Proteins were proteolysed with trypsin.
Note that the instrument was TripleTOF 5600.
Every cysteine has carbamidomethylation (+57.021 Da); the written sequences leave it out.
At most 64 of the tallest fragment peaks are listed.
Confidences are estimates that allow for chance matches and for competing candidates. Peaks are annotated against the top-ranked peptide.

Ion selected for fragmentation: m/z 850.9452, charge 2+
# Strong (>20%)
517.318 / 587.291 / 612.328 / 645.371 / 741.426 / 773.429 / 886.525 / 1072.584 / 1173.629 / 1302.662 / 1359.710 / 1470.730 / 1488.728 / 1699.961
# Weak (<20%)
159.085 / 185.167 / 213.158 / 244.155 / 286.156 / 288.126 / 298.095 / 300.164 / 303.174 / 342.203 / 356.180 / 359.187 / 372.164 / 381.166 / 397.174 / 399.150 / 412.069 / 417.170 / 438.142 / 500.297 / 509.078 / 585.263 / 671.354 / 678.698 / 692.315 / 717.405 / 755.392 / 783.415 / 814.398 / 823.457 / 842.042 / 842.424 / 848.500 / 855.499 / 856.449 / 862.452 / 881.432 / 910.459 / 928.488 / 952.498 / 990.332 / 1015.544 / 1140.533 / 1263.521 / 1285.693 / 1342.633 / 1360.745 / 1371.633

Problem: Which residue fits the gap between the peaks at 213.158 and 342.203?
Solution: The separation is 129.045, consistent with glutamate (E) at residue mass 129.043.

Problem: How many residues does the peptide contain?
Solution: Length: 15 residues.

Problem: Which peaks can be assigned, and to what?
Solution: 303.174 = y2 +QR | 517.318 = y4 +TI | 645.371 = y5 +Q | 773.429 = y6 +Q | 886.525 = y7 +I | 1015.544 = y8 +E | 1072.584 = y9 +G | 1173.629 = y10 +T | 1302.662 = y11 +E | 1359.710 = y12 +G | 1488.728 = y13 +E | 213.158 = b2 +VL | 342.203 = b3 +E | 286.156 = y2-NH3 | 1342.633 = y12-NH3 | 671.354 = y12-H2O²⁺ | 1470.730 = y13-H2O | 910.459 = b9-H2O | 185.167 = a2 | 842.424 = precursor-NH3²⁺

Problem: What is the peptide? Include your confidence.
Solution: VLEGETGEIQQTIQR (very high, 99%)

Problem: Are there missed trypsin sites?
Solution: No missed sites.

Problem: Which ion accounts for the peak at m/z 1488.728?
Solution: That peak, m/z 1488.728, is y13: the last 13 residues (EGETGEIQQTIQR), charge 1+.